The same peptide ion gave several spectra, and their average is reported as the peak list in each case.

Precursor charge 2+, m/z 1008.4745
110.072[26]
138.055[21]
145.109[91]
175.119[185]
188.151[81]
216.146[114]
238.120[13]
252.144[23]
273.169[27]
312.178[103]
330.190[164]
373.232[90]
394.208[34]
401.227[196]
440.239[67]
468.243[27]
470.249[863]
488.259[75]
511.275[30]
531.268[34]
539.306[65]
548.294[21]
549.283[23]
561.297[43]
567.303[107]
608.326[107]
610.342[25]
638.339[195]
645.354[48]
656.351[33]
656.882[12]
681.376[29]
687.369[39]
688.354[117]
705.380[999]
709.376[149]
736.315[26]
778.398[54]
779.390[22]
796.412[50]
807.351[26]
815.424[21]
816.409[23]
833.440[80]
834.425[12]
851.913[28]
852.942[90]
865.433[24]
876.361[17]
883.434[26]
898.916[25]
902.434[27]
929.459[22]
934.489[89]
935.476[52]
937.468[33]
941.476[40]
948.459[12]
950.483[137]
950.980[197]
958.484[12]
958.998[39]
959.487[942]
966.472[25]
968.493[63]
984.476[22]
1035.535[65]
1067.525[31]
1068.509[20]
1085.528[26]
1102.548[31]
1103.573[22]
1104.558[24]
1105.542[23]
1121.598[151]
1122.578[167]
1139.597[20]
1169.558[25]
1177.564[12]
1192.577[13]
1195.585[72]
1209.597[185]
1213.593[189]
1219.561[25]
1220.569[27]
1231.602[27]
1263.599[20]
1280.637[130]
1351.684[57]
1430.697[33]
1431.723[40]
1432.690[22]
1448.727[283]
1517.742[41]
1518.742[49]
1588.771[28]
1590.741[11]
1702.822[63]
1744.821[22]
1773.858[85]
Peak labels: 175.119 (y1 +R); 312.178 (y2 +H); 440.239 (y3 +Q); 511.275 (y4 +A); 608.326 (y5 +P); 705.380 (y6 +P); 833.440 (y7 +Q); 934.489 (y8 +T); 1035.535 (y9 +T); 1209.597 (y11 +SS); 1280.637 (y12 +A); 1351.684 (y13 +A); 1448.727 (y14 +P); 216.146 (b1 +[iTRAQ4plex]-A); 273.169 (b2 +G); 330.190 (b3 +G); 401.227 (b4 +A); 736.315 (b7 +S[Phospho]PA); 807.351 (b8 +A); 688.354 (y6-17); 816.409 (y7-17); 1104.558 (y10-18); 1105.542 (y10-17); 1192.577 (y11-17); 1517.742 (y15-98); 1702.822 (y18-98); 851.913 (y18-98^2); 470.249 (b5-98); 567.303 (b6-98); 638.339 (b7-98); 709.376 (b8-98); 796.412 (b9-98); 883.434 (b10-98); 1085.528 (b12-98); 1213.593 (b13-98); 188.151 (a1); 373.232 (a4); 959.487 (p-98^2); 394.208 (QPPA internal); 531.268 (PPAQH internal); 110.072 (H immonium); 145.109 (whole tag); 935.476 (y8 M+1); 1518.742 (y15-98 M+1)
Possible identities:
1) [iTRAQ4plex]-AGGAS[Phospho]PAASSTTQPPAQHR | 0.99
Mods: an iTRAQ 4-plex tag on the N-terminus and phosphorylation on S5 | Calculated mass: 2014.9344 Da | Explained intensity: 73% | Backbone bonds with an ion: 17 of 18 | From protein: Interferon regulatory factor 2-binding protein 1 (Irf2bp1, Q8R3Y8) | Location: 449-467

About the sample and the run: The sample under study is from Mus musculus. Fragmentation technique: HCD.